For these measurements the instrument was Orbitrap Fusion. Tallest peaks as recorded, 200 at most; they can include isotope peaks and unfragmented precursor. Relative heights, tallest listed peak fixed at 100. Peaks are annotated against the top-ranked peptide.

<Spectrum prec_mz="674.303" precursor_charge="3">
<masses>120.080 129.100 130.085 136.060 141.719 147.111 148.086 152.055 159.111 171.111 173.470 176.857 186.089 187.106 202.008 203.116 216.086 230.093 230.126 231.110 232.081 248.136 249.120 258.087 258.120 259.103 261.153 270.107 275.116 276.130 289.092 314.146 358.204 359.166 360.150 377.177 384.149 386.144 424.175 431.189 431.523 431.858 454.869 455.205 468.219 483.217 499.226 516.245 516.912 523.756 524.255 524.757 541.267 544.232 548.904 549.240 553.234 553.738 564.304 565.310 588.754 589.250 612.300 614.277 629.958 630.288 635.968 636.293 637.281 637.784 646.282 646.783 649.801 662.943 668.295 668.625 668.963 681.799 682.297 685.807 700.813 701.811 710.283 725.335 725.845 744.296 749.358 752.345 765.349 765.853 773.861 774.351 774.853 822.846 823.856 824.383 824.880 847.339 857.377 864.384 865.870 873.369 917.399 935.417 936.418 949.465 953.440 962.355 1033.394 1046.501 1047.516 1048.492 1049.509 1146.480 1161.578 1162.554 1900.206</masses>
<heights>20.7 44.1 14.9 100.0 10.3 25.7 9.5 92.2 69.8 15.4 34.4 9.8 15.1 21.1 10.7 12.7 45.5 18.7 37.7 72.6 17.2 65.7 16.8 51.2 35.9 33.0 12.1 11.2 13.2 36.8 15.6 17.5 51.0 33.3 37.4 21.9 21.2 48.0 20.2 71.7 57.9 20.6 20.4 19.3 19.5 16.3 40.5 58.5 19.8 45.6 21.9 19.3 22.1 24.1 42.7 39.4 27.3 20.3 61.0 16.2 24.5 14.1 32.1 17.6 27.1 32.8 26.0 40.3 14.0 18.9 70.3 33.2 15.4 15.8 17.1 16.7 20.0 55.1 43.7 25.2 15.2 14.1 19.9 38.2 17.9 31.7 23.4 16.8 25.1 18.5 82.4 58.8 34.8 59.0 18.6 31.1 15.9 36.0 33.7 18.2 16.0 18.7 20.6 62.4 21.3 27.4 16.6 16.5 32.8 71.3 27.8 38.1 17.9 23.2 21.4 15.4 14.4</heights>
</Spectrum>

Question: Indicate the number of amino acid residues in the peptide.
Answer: The peptide has 17 residues.

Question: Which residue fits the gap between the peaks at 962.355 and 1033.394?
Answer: They sit 71.039 apart, and that matches alanine (A) (residue mass 71.037).

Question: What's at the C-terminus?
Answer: It is lysine (K).

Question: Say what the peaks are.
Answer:
m/z 147.111: y(1)+ +K
m/z 261.153: y(2)+ +N
m/z 358.204: y(3)+ +P
m/z 710.283: y(6)+ +ANS(+79.97)
m/z 847.339: y(7)+ +H
m/z 424.175: y(7)++
m/z 962.355: y(8)+ +D
m/z 1033.394: y(9)+ +A
m/z 1146.480: y(10)+ +L
m/z 822.846: y(14)++
m/z 548.904: y(14)+++
m/z 873.369: y(15)++ +T
m/z 276.130: b(2)+ +QF
m/z 377.177: b(3)+ +T
m/z 129.100: y(1)-H2O+
m/z 130.085: y(1)-NH3+
m/z 541.267: y(5)-H3PO4+
m/z 612.300: y(6)-H3PO4+
m/z 749.358: y(7)-H3PO4+
m/z 864.384: y(8)-H3PO4+
m/z 935.417: y(9)-H3PO4+
m/z 468.219: y(9)-H3PO4++
m/z 1048.492: y(10)-H3PO4+
m/z 1161.578: y(11)-H3PO4+
m/z 685.807: y(12)-NH3++
m/z 725.335: y(13)-H3PO4++
m/z 773.861: y(14)-H3PO4++
m/z 824.383: y(15)-H3PO4++
m/z 258.120: b(2)-H2O+
m/z 259.103: b(2)-NH3+
m/z 359.166: b(3)-H2O+
m/z 360.150: b(3)-NH3+
m/z 744.296: b(6)-H2O+
m/z 857.377: b(7)-H2O+
m/z 248.136: a(2)+
m/z 668.295: parent-H2O+++
m/z 386.144: int. PC(+57.02)Q
m/z 499.226: int. PC(+57.02)QL
m/z 120.080: imm F
m/z 549.240: y(14)+++ isotope
m/z 668.625: parent-H2O+++ isotope
m/z 668.963: parent-H2O+++ 2nd isotope
m/z 725.845: y(13)-H3PO4++ isotope
m/z 774.351: y(14)-H3PO4++ isotope
m/z 774.853: y(14)-H3PO4++ 2nd isotope
m/z 824.880: y(15)-H3PO4++ isotope
m/z 936.418: y(9)-H3PO4+ isotope
m/z 1049.509: y(10)-H3PO4+ isotope

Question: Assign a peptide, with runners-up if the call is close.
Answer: QFTPC(+57.02)QLLADHANS(+79.97)PNK (prob. 0.99)